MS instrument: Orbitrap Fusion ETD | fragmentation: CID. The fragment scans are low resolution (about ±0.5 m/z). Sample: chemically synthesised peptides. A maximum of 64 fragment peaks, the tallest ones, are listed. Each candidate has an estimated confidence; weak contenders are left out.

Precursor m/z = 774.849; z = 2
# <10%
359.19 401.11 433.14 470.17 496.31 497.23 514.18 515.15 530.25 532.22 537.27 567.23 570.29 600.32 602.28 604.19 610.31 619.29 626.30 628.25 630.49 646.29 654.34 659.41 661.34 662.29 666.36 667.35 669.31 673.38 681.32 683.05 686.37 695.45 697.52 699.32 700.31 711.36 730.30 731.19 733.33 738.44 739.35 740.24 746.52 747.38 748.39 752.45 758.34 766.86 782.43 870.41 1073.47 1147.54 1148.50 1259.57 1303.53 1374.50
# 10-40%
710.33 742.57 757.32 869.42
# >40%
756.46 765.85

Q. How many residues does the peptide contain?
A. Residue count: 14.

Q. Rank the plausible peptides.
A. EC(cam)GEGFSQSAHLAR, 99%

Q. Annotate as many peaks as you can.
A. y3+ 359.19; y4+ 496.31; y5+ 567.23; y6+ 654.34; y7+ 782.43; y8+ 869.42; y10+ 1073.47; y10++ 537.27; y12+ 1259.57; y13++ 710.33; b12+ 1303.53; b13+ 1374.50; b6-H2O+ 662.29; prec-H2O++ 765.85; y8+ iso1 870.41

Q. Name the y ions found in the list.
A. y3, y4, y5, y6, y7, y8, y10, y12 and y13.